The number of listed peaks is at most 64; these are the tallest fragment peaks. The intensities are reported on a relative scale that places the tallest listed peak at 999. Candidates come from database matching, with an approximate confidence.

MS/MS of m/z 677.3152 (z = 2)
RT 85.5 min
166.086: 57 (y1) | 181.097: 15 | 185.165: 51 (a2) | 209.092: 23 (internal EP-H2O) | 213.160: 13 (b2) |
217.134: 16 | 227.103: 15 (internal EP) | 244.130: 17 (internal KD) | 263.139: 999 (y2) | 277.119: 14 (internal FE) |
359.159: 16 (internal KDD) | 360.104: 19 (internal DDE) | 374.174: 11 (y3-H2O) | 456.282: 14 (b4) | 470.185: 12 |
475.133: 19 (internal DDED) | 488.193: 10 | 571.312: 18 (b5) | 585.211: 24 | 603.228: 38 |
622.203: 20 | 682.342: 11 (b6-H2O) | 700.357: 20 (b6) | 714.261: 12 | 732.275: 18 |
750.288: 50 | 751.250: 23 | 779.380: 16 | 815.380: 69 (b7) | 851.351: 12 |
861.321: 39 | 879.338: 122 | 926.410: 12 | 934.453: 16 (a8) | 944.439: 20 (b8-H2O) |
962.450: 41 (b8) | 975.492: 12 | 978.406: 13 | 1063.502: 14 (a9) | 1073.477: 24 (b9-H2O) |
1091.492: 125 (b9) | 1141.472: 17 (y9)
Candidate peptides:
* LVKDDEDFEPF (near certain, 99%)
Precursor mass error: +1.6 ppm | Share of listed intensity explained: 78% | Cleavages seen: 8 of 10 | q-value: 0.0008 | Organism: Ramazzottius varieornatus | Observed mass: 1352.616 Da | Order not fixed by the main ion series: L1-V2, K3-D4

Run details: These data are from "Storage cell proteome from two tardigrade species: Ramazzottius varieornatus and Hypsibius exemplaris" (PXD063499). The study's record names Ramazzottius varieornatus and Hypsibius exemplaris. Two tardigrade species with different desiccation tolerance were compared by proteomics of their isolated storage cells, aiming to identify protein differences that could explain the tolerance disparity. Storage cells were isolated from starved adult animals of each species. Recorded for this sample: material: storage cells; treatment: starved 48 h. The proteins underwent trypsin digestion. Fragment spectra were generated by HCD and measured on Orbitrap Exploris 480.